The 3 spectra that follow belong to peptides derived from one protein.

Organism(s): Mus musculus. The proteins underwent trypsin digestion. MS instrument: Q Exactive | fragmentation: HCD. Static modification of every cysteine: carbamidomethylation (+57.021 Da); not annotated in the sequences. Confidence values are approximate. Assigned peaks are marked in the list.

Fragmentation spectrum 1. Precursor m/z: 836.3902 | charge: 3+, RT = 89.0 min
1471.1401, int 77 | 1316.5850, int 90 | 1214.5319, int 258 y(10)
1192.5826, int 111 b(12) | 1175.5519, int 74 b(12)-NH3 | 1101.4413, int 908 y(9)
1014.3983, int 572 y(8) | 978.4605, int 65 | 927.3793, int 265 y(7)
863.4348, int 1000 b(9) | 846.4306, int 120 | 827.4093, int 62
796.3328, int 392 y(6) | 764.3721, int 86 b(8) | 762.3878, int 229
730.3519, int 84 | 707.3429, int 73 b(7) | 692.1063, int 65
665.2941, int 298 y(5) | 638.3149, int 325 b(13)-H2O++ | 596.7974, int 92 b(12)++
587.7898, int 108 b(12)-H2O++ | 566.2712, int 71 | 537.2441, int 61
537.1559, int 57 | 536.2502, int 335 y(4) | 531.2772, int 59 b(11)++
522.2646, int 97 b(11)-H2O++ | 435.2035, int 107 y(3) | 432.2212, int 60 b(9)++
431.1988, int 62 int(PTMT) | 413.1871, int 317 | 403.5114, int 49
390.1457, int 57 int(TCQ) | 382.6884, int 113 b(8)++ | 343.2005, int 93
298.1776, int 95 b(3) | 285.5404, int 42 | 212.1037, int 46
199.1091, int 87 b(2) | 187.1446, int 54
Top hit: TPVTGNHGVPTMTLSSMMETCQK
Estimated probability: 0.99
Other contenders: none

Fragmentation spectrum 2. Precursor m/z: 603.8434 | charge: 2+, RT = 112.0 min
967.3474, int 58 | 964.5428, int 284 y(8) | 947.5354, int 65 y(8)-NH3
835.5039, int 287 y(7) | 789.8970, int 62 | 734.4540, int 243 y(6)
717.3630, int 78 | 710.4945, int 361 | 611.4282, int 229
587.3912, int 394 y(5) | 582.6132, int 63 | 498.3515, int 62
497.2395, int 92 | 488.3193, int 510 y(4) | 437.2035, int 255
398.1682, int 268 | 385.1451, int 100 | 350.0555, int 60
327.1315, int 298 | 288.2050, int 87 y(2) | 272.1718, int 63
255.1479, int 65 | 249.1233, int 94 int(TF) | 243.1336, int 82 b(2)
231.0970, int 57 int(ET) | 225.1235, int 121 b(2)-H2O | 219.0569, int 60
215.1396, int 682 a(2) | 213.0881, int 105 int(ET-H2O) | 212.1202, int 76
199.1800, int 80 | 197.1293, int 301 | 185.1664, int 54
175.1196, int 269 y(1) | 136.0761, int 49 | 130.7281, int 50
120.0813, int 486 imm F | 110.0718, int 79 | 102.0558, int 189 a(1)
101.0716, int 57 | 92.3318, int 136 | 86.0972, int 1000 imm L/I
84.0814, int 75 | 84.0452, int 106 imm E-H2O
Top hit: EIETFVSLLR
Estimated probability: 0.99
Other contenders: none

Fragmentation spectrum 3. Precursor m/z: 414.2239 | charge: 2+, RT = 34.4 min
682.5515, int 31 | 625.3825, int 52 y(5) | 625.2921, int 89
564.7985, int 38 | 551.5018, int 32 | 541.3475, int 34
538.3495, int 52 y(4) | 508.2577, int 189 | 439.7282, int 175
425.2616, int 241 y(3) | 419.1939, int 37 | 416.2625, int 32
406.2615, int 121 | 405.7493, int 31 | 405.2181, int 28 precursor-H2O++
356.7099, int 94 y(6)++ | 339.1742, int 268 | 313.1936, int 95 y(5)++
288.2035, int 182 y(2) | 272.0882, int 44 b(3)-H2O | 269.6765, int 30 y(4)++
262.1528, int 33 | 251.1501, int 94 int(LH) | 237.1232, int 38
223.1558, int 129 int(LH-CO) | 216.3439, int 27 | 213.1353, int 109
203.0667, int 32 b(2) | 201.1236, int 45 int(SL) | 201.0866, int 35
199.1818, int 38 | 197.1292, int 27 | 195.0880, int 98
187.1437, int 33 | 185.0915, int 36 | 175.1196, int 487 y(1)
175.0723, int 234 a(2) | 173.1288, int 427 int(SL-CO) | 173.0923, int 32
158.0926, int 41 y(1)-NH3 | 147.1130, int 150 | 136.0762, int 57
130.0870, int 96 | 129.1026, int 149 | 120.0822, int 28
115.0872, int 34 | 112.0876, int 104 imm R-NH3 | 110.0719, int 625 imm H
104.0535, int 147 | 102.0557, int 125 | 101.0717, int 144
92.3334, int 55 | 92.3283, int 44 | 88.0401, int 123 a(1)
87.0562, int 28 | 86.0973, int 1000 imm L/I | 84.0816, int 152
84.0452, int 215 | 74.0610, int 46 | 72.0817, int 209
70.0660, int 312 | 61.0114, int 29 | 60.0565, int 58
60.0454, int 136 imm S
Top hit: DSSLHLR
Estimated probability: 0.99
Other contenders: none

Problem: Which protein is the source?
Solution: Inositol 1,4,5-trisphosphate-gated calcium channel ITPR2 (Itpr2, Q9Z329).